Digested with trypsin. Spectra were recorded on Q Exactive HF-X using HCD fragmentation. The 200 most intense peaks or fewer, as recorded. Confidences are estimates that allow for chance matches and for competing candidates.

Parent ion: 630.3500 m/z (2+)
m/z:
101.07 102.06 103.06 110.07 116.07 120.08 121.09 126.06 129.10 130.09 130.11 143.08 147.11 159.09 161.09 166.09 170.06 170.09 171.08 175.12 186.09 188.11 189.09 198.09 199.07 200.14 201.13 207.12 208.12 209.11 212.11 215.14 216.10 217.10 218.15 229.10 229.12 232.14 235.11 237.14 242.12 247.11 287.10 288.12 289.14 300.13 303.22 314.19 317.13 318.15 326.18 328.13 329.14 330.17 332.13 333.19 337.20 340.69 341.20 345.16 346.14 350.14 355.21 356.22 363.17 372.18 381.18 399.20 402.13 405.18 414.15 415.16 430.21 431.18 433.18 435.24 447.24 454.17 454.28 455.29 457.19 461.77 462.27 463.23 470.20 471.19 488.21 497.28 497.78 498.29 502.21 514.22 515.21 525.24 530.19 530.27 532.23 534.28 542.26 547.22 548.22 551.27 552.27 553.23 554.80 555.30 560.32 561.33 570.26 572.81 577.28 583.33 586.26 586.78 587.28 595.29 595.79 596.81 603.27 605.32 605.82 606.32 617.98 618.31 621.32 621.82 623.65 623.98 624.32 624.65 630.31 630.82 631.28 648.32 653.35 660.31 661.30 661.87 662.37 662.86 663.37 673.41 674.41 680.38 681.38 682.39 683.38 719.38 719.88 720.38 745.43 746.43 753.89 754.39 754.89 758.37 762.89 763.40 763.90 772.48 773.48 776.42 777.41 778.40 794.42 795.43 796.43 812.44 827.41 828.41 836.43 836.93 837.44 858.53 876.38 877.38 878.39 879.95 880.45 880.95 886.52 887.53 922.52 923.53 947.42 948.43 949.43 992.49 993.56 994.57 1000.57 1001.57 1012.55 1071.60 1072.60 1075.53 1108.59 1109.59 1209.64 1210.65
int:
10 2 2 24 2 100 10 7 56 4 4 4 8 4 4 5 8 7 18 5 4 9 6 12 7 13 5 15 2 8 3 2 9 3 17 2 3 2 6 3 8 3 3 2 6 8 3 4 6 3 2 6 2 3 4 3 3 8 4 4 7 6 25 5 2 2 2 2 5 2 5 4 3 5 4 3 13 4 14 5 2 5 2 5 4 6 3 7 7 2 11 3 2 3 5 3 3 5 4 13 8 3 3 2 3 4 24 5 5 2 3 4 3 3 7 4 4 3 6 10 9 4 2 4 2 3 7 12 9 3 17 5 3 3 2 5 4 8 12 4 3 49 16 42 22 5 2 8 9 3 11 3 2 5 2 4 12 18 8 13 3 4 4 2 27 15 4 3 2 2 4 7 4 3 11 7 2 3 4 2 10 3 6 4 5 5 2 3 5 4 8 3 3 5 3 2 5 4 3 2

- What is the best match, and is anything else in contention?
  STANNVIINTGR
How sure: firm

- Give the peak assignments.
  y(1) 175.12 | y(2) 232.14 | y(3) 333.19 | y(4) 447.24 | y(5) 560.32 | y(6) 673.41 | y(7) 772.48 | y(8) 886.52 | y(9) 1000.57 | y(10) 1071.60 | b(2) 189.09 | b(5) 488.21 | b(6) 587.28 | y(4)-17 430.21 | b(2)-18 171.08 | b(3)-18 242.12 | b(5)-17 471.19 | b(6)-17 570.26 | a(2) 161.09 | y(5) 13C 561.33 | y(6) 13C 674.41 | y(7) 13C 773.48 | y(8) 13C 887.53 | y(9) 13C 1001.57 | y(10) 13C 1072.60
Probably mixed in: QSFSDLTDAKNPEVHAK (3+), giving y(1) 147.11 | b(2) 216.10 | y(2) 218.15 | y(3) 355.21 | b(3) 363.17 | y(4) 454.28 | y(5) 583.33 | y(6) 680.38 | y(7) 794.42 | y(8) 922.52 | y(9) 993.56 | y(10) 1108.59 | y(11) 1209.64